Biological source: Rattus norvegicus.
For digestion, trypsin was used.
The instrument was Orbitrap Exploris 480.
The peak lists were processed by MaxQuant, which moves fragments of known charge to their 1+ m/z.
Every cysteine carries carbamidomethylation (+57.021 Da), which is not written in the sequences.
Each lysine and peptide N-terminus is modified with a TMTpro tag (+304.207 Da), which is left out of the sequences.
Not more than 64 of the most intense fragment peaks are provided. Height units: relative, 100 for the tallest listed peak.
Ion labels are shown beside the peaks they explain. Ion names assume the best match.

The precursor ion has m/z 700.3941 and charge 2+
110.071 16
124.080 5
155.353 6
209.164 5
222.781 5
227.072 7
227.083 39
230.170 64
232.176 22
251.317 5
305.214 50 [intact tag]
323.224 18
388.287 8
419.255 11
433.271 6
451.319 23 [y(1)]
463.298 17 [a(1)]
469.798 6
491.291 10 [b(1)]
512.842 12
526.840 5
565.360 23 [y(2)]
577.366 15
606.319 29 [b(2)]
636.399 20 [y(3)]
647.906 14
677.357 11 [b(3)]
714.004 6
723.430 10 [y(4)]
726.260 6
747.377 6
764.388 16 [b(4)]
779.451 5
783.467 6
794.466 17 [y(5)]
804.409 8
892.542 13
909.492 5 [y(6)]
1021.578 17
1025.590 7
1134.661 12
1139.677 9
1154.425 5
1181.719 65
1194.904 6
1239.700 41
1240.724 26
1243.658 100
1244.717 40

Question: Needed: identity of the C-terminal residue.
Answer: Lysine (K).

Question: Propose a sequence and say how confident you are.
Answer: WDASANK, 99%

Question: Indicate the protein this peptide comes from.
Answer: Bifunctional glutamate/proline--tRNA ligase (Eprs1, A0A8I6GJ92), residues 167 to 173 (other genes whose proteins hold it: 1).